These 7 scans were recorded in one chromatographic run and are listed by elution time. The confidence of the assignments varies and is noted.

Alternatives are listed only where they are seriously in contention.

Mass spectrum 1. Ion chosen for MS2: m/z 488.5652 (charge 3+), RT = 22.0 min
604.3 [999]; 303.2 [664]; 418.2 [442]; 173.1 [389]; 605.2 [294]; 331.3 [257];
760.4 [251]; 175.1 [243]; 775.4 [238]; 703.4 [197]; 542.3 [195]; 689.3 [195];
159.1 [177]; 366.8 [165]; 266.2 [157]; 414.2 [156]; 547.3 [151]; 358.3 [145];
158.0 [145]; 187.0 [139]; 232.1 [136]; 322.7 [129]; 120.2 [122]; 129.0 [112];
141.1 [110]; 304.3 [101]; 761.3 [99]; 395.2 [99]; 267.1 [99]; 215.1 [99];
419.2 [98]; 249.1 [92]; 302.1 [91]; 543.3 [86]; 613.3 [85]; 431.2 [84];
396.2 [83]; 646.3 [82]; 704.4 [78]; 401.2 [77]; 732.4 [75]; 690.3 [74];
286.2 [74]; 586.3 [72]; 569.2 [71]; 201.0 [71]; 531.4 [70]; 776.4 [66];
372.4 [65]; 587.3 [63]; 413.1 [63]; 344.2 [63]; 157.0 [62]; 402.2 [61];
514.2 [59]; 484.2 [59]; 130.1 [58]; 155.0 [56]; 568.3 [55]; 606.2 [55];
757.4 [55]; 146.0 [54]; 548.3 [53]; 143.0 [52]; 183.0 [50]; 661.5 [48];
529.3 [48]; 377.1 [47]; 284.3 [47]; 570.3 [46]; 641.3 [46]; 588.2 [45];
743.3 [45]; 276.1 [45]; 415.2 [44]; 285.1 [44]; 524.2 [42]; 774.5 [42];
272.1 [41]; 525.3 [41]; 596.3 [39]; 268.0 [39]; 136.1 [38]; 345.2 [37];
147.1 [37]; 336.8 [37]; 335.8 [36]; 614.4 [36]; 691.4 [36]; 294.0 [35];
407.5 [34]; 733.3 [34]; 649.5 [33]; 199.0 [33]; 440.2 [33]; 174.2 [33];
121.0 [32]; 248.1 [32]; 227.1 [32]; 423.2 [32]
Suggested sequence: FEHQFAVGEDAGR as its M+1 isotope [high, 98%]
Assigned peaks: y_1 at 175.1 | y_2-NH3 at 215.1 | y_2 at 232.1 | a_2 at 249.1 | y_3 at 303.2 | b_3 at 414.2 | b_3 iso1 at 415.2 | y_4 at 418.2 | y_4 iso1 at 419.2 | b_4-H2O at 524.2 | b_4 at 542.3 | b_4 iso1 at 543.3 | y_5 at 547.3 | y_5 iso1 at 548.3 | y_6 at 604.3 | y_6 iso1 at 605.2 | b_5 at 689.3 | b_5 iso1 at 690.3 | y_7 at 703.4 | y_7 iso1 at 704.4 | b_6 at 760.4 | b_6 iso1 at 761.3 | y_8 at 774.5

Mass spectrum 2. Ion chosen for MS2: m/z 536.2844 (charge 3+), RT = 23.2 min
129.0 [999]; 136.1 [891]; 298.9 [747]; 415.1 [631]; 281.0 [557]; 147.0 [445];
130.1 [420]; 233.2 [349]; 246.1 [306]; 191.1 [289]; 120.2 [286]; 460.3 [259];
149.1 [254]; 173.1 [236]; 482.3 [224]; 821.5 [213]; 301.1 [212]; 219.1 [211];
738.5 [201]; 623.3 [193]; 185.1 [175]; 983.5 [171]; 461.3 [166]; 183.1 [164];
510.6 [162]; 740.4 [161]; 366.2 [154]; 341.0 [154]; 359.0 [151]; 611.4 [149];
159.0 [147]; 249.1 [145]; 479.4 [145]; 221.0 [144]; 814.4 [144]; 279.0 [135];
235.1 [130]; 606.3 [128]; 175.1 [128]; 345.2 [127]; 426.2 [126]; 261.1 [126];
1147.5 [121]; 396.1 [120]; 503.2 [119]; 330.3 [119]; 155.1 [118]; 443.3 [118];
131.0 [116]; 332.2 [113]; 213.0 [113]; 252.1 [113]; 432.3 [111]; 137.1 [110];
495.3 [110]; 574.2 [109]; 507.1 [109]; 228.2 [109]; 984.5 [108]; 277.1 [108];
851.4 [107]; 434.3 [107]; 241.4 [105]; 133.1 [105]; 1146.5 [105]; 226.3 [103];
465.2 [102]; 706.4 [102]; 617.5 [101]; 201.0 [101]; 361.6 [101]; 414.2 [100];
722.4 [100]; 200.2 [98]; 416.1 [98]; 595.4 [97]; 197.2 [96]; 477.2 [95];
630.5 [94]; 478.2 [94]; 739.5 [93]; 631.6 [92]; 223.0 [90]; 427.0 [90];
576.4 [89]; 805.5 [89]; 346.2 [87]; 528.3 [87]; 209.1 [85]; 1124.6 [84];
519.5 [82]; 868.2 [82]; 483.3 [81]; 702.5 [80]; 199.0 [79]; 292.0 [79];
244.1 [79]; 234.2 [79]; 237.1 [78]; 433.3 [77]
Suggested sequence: KAFLYDQEEHVVK as its M+1 isotope [high, 99%]
Assigned peaks: F immonium at 120.2 | y_1-H2O at 129.0 | Y immonium at 136.1 | y_1 at 147.0 | b_2-NH3 at 183.1 | b_2 at 200.2 | y_2 at 246.1 | y_3 at 345.2 | a_4 at 432.3 | b_4 at 460.3 | y_4-NH3 at 465.2 | y_4 at 482.3 | y_4 iso1 at 483.3 | a_5 at 595.4 | b_5-NH3 at 606.3 | y_5 at 611.4 | b_5 at 623.3 | y_10^2+ at 630.5 | b_6 at 738.5 | y_6 at 740.4 | y_8 at 983.5 | y_8 iso1 at 984.5 | b_9 at 1124.6 | y_9 at 1146.5

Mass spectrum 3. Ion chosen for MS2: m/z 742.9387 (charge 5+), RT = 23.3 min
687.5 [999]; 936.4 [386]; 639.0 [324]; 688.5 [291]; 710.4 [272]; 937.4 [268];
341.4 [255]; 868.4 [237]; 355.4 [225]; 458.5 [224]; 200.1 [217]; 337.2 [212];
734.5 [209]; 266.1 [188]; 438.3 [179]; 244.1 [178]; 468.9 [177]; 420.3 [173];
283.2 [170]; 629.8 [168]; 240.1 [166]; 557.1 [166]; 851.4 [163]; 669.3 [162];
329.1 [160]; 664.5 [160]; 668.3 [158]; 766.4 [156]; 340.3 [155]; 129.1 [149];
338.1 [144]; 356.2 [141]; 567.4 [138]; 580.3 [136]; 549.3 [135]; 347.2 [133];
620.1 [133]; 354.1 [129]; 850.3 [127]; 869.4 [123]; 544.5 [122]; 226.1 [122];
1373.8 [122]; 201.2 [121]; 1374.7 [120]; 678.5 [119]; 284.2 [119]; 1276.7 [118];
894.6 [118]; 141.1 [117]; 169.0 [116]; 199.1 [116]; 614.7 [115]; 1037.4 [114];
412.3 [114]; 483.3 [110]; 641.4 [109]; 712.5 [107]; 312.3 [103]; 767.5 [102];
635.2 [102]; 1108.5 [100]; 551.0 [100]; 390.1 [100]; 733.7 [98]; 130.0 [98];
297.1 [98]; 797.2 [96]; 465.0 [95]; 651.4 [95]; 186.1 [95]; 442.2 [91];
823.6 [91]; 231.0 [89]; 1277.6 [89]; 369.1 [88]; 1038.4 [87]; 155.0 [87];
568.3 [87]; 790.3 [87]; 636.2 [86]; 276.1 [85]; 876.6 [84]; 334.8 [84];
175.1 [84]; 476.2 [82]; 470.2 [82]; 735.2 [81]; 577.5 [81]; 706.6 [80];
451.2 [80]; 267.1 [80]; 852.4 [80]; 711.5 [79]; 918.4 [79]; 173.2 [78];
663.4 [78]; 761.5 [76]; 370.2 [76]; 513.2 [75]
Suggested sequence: AQEGPGQAEPPAATEAQGADSENEPPAATPEPHEAEK as its M+2 isotope [medium, 80%]
Assigned peaks: y_1-H2O at 129.1 | b_2 at 200.1 | y_2 at 276.1 | b_3 at 329.1 | y_3 at 347.2 | b_4-NH3 at 369.1 | y_7^2+ at 420.3 | y_8^2+ at 468.9 | y_4 at 476.2 | b_5 at 483.3 | y_12^2+ at 639.0 | b_7 at 668.3 | y_13^2+ at 687.5 | y_6 at 710.4 | y_6 iso1 at 711.5 | b_9 at 868.4 | b_9 iso1 at 869.4 | y_8-H2O at 918.4 | y_8 at 936.4 | y_8 iso1 at 937.4 | y_9 at 1037.4 | y_9 iso1 at 1038.4 | y_10 at 1108.5 | y_12 at 1276.7 | y_12 iso1 at 1277.6 | y_13 at 1373.8 | y_13 iso1 at 1374.7

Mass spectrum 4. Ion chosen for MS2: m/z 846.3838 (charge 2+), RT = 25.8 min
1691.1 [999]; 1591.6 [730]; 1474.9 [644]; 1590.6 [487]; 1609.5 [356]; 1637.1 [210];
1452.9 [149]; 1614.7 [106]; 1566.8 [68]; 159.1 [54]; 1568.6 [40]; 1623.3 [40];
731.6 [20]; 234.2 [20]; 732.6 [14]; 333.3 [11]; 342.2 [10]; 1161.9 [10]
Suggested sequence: ATWGDGGDNSPSN(+0.98)VVSK [medium, 65%]; else ATWGDGGDN(+0.98)SPSNVVSK [very low, 15%]
Same sequence; the site is what is uncertain.
Assigned peaks (top candidate): W immonium at 159.1 | y_2 at 234.2 | y_3 at 333.3 | y_7 at 731.6

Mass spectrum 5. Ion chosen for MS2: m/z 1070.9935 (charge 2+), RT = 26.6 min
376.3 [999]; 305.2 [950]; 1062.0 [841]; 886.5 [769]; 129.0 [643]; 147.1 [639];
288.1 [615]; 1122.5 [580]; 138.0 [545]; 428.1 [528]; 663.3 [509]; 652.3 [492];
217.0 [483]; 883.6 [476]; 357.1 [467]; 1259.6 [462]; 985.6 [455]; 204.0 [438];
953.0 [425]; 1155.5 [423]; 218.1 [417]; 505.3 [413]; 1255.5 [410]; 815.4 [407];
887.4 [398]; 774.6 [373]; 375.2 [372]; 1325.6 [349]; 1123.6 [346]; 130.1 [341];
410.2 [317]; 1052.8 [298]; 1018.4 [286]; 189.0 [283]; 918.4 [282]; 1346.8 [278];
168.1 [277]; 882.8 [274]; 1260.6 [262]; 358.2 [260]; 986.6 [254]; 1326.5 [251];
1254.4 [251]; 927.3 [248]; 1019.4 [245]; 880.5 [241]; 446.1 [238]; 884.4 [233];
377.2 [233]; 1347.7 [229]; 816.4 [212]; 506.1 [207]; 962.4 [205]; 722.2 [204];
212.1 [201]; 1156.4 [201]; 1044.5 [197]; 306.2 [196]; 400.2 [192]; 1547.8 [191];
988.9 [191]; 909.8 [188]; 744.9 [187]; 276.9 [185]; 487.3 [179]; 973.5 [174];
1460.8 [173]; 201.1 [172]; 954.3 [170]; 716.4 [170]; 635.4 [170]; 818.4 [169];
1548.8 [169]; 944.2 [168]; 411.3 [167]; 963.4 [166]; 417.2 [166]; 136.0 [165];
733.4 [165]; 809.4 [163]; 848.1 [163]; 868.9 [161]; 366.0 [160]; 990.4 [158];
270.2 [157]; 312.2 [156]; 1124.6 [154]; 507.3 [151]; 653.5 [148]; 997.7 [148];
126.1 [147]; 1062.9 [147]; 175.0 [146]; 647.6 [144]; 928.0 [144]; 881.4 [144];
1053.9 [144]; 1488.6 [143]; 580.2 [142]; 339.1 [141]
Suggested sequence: SEASAFSNSHHVAYFEASAK as its M+1 isotope [high, 99%]
Assigned peaks: y_1-H2O at 129.0 | Y immonium at 136.0 | y_1 at 147.1 | a_2 at 189.0 | y_2-NH3 at 201.1 | b_2 at 217.0 | b_3 at 288.1 | y_3 at 305.2 | b_4-H2O at 357.1 | b_4 at 375.2 | y_4 at 376.3 | y_4 iso1 at 377.2 | b_5-H2O at 428.1 | b_5 at 446.1 | y_5-H2O at 487.3 | y_5 at 505.3 | y_6 at 652.3 | y_6 iso1 at 653.5 | b_13^2+ at 663.3 | b_14^2+ at 744.9 | y_14^2+ at 774.6 | y_7 at 815.4 | y_7 iso1 at 816.4 | y_15^2+ at 848.1 | b_9 at 881.4 | y_16^2+ at 883.6 | y_8 at 886.5 | y_8 iso1 at 887.4 | y_9 at 985.6 | y_9 iso1 at 986.6 | a_10 at 990.4 | b_10 at 1018.4 | y_10 at 1122.5 | y_10 iso1 at 1123.6 | b_11 at 1155.5 | b_11 iso1 at 1156.4 | b_12 at 1254.4 | y_11 at 1259.6 | y_11 iso1 at 1260.6 | b_13 at 1325.6 | b_13 iso1 at 1326.5 | y_12 at 1346.8 | y_12 iso1 at 1347.7 | y_13 at 1460.8 | b_14 at 1488.6 | y_14 at 1547.8 | y_14 iso1 at 1548.8

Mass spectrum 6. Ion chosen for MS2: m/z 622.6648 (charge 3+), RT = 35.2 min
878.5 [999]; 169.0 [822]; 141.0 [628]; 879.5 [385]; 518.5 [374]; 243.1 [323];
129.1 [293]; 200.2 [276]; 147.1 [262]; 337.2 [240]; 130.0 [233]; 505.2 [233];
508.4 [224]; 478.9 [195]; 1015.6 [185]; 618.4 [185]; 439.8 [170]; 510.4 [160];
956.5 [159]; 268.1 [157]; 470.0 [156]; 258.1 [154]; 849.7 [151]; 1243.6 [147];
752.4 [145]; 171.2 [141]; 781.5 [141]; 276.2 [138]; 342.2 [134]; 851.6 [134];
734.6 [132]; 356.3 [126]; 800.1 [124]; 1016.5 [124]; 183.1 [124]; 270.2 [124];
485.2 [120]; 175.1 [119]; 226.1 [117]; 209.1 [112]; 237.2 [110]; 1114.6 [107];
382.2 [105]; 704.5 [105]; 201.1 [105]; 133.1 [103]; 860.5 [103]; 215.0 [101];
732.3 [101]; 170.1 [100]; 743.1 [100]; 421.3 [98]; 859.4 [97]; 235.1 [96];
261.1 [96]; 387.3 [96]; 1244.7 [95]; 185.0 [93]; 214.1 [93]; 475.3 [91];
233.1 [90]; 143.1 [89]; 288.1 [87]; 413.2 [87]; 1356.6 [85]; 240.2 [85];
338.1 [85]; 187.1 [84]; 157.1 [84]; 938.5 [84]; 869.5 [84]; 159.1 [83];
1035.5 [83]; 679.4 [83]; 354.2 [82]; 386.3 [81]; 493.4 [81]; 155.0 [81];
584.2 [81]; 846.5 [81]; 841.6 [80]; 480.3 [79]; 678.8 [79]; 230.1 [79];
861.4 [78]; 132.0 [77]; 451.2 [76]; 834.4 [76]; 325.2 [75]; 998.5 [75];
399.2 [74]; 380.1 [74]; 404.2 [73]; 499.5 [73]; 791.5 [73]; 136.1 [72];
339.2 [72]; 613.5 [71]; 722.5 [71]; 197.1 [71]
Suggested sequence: PAVNQIEVHPYLTQEK [high, 99%]
Assigned peaks: y_1-H2O at 129.1 | Y immonium at 136.1 | a_2 at 141.0 | y_1 at 147.1 | b_2 at 169.0 | a_3 at 240.2 | y_2-H2O at 258.1 | y_2 at 276.2 | a_4 at 354.2 | b_4 at 382.2 | y_3 at 404.2 | y_7^2+ at 439.8 | y_8-H2O^2+ at 499.5 | y_4 at 505.2 | y_8^2+ at 508.4 | b_5 at 510.4 | y_10-H2O^2+ at 613.5 | y_5 at 618.4 | y_11^2+ at 678.8 | y_12^2+ at 743.1 | b_7 at 752.4 | y_6 at 781.5 | y_13^2+ at 800.1 | b_8-NH3 at 834.4 | y_14^2+ at 849.7 | b_15-H2O^2+ or b_8 at 851.6 | b_15^2+ or y_7-H2O at 860.5 | y_7 at 878.5 | y_7 iso1 at 879.5 | y_8-NH3 at 998.5 | y_8 at 1015.6 | y_8 iso1 at 1016.5 | y_9 at 1114.6 | y_10 at 1243.6 | y_10 iso1 at 1244.7 | y_11 at 1356.6

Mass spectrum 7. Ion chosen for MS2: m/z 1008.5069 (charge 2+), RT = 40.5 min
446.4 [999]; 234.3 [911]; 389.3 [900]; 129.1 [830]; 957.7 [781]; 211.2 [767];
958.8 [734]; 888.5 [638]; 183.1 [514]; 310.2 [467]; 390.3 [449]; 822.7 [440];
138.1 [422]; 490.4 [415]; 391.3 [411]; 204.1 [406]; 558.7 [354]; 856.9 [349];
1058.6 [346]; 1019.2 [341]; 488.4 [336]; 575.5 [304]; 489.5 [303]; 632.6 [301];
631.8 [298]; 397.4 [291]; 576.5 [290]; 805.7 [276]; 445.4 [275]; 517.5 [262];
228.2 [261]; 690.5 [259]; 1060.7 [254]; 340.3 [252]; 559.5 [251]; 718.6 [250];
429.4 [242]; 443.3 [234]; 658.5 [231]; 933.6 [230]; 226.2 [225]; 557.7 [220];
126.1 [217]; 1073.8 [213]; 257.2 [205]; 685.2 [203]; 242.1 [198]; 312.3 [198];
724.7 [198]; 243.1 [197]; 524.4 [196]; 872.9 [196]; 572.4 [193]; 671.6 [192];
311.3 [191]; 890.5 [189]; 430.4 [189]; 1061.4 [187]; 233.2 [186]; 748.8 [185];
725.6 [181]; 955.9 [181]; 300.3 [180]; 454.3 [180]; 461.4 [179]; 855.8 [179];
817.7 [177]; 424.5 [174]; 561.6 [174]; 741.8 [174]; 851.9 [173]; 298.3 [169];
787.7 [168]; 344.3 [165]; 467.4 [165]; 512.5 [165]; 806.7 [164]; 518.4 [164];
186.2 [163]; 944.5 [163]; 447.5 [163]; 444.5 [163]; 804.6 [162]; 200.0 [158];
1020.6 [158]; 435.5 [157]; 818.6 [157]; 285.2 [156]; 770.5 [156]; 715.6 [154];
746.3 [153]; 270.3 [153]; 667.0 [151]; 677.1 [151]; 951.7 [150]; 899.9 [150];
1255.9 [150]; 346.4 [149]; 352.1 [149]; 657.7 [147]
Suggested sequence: KIPIVSSM(+15.99)ADPLDDAPDSK as its M+1 isotope [low, 40%]
Assigned peaks: y_1-H2O at 129.1 | y_2 at 234.3 | a_4 at 424.5 | b_4-NH3 at 435.5 | y_4 at 446.4 | y_4 iso1 at 447.5 | y_5 at 517.5 | y_11^2+ at 572.4 | y_6 at 632.6 | y_9 at 957.7 | b_10 at 1058.6

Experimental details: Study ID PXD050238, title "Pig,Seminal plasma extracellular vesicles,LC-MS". Species: Sus scrofa domesticus. Experimental condition: strain: Yorkshire; material: seminal plasma extracellular vesicles; extract: ultracentrifugation-isolated vesicles, urea lysis, FASP trypsin digest. Peptides were produced with trypsin as the protease. Recorded with HCD fragmentation (instrument: Orbitrap Fusion). The fragment scans are low resolution (about ±0.5 m/z).